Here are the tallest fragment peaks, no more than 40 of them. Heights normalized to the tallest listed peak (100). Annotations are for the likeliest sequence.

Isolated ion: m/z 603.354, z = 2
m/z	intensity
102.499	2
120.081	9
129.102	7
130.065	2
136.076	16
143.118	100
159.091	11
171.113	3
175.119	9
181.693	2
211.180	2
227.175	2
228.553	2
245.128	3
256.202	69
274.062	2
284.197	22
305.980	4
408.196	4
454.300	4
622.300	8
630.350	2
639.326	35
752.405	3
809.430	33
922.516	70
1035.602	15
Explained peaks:
mz,ion
120.08,immonium F
136.08,immonium Y
143.12,a1+
171.11,b1+
175.12,y1+
227.18,int. LL
245.13,int. PF
256.20,a2+
284.20,b2+
454.30,b4+
622.30,y5-NH3+
639.33,y5+
752.41,y6+
809.43,y7+
922.52,y8+
1035.60,y9+
Rank 1: (cam)-ILLGIPFYGR (very likely, 85%)
Mods: carbamidomethylation on the N-terminus
Calculated mass: 1204.6968 Da
Explained intensity: 91%
Backbone bonds with an ion: 6 of 9
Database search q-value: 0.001
Species: Clostridioides difficile
Stretches of unproven order: P6-G9

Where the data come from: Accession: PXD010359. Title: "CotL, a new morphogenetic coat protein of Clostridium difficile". Sample species: Clostridioides difficile 630. The sample: strain: 630; material: spores; extract: total spore proteins, urea 8 M. Peptides were produced with trypsin as the protease. Precursors were fragmented using HCD; instrument: Q Exactive HF.